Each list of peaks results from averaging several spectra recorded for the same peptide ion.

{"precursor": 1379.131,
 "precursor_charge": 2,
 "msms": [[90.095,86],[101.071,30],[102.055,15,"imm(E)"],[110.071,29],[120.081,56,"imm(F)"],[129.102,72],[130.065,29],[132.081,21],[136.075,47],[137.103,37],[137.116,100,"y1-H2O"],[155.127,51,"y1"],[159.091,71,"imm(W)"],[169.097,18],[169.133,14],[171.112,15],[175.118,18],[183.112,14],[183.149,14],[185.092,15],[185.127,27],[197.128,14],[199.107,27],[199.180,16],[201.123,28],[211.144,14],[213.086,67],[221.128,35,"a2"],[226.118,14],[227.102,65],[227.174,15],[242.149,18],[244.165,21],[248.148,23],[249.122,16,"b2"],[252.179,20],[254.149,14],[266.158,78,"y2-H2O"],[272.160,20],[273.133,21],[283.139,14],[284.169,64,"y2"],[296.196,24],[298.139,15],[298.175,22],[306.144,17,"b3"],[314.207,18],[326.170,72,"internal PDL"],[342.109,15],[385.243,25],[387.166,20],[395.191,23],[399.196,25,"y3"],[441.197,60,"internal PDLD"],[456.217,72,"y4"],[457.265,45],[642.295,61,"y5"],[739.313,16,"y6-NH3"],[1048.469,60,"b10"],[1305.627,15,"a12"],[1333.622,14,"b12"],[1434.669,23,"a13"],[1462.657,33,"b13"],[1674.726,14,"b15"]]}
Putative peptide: TFGFGAGR[+10.0083]EDVWEPDLDVNWGDEK[+8.0142]
Match confidence: high
PTMs: a heavy SILAC label on R8 and a heavy SILAC label on K24
Protein match: Catalase-peroxidase (katG, P13029)
Order taken from the database: T1-F2, F4-D10, V11-W12, P14-D15, L16-N19

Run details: This one is from Escherichia coli. Acquired with HCD fragmentation.